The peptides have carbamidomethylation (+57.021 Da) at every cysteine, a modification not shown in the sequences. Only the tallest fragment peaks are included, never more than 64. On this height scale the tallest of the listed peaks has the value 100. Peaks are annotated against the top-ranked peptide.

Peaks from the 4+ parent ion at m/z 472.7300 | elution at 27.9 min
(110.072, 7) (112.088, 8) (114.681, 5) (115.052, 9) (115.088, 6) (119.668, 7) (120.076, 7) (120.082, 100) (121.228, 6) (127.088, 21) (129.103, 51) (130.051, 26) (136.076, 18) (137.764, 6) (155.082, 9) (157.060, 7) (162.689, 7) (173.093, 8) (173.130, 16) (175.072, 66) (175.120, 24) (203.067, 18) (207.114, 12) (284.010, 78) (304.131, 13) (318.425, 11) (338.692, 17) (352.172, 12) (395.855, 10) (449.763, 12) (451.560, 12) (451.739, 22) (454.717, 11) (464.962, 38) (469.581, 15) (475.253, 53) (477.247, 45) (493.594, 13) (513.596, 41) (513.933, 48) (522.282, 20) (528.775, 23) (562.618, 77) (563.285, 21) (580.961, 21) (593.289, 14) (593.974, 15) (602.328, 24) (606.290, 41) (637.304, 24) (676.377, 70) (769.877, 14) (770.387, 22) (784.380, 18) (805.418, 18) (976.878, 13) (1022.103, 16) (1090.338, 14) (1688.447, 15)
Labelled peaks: y6 676.377; y6++ 338.692; y7 805.418; y8++ 451.739; y10++ 528.775; y14+++ 475.253; y15+++ 513.596; y16+++ 562.618; b2 203.067; y1-H2O 129.103; a2 175.072; immonium R-NH3 112.088; immonium F 120.082; y15+++ isotope 513.933
Best hit: DSFDGRGPPGPESQSRAK
Match confidence: 0.90
Lower-ranked matches: none
Modifications: none | Chemical formula: C78H122N26O29 | Calculated monoisotopic mass: 1886.8871 Da | Error: +2.0 ppm | Intensity explained: 45% | Protein: Nuclear receptor coactivator 5 (NCOA5, Q9HCD5) | Protein positions: 150-167 | Taxon: Homo sapiens | Neutral mass: 1886.891 Da | Order not fixed by the main ion series: D1-S2, G5-P8, P9-G10, S13-K18

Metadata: In terms of species, the sample is from Homo sapiens. Digestion was done with trypsin. These are HCD spectra.